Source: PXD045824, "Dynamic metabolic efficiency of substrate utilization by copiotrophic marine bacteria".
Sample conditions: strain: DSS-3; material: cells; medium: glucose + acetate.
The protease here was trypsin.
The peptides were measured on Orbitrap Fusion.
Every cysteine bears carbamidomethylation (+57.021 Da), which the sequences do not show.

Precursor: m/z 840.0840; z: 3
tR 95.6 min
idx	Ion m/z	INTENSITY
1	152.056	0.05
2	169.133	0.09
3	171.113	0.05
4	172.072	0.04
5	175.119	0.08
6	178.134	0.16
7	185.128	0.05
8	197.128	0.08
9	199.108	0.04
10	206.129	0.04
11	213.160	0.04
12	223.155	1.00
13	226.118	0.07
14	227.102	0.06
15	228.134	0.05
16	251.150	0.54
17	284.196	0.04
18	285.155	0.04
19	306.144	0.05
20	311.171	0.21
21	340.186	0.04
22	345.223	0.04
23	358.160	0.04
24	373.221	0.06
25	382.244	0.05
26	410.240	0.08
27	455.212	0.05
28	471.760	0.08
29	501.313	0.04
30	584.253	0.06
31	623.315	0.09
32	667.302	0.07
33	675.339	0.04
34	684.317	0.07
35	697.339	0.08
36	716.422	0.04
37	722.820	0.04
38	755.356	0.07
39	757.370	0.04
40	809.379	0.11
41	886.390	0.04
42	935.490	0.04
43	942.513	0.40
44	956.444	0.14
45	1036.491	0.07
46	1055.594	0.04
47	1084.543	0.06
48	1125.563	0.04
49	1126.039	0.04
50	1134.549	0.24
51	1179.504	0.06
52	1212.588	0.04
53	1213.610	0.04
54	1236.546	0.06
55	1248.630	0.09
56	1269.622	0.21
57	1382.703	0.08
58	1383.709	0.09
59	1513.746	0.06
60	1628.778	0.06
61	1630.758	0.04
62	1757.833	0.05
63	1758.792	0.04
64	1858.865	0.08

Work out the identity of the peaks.
223.155 a2
251.150 b2
1134.549 y20 2+
1269.622 y11
311.171 int(PVN)
956.444 y8
809.379 y7
169.133 int(PV-CO)
623.315 y5
1383.709 y12 isotope
410.240 int(PVNV)
1858.865 y16
197.128 int(PV)
175.119 y1
1382.703 y12
1036.491 y18 2+
1084.543 y9
1513.746 y13
1628.778 y14
373.221 y3
171.113 int(IG)
1126.039 y20-NH3 2+
199.108 int(PT)
757.370 y13 2+

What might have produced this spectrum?
HIPVNVTEDMIGQKFGEYSPTR
Probability: 99%
Looks chimeric with: GNNGGQRPPEGDGPQIPEIDELVK/3 at m/z 839.41, with b2 172.072, b7 684.317, y6 716.422, y8 942.513, y9 1055.594